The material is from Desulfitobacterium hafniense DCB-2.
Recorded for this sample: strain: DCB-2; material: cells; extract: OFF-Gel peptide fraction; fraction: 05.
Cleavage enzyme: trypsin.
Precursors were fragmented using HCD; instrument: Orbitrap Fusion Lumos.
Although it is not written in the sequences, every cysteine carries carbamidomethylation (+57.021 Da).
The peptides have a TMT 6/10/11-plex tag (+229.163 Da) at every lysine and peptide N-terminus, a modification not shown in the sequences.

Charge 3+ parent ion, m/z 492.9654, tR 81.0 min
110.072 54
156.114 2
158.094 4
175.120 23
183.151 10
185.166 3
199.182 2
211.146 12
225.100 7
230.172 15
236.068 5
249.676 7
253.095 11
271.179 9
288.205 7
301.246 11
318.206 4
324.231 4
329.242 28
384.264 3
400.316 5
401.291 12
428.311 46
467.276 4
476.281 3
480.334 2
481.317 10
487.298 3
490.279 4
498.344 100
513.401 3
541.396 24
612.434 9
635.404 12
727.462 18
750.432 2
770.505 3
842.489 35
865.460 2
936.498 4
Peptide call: VVIADDHPLLR
Probability correct: 99%
Theoretical neutral mass: 1475.8663 Da; Bonds covered: 10 of 10; From protein: Stage 0 sporulation protein A homolog (Dhaf_2789, B8FX94); Location: 4-14; Measured neutral mass: 1475.874 Da; Residues the ladder does not order: none
Matched peaks:
y4	498.34
immonium H	110.07
b2	428.31
b6	842.49
b1	329.24
b3	541.40
y1	175.12
b5	727.46
intact tag	230.17
y3	401.29
y5	635.40
int(PL)	211.15
int(DH)	253.10
a1	301.25
int(PL-CO)	183.15
y4-NH3	481.32
y2-NH3	271.18
b4	612.43
int(DH-CO)	225.10
y2	288.21
y4(2+)	249.68
a2	400.32
y5(2+)	318.21
b7(2+)	490.28
y1-NH3	158.09
int(PLL)	324.23
y8	936.50
y3-NH3	384.26
a3	513.40
y6	750.43
y7	865.46
y4-H2O	480.33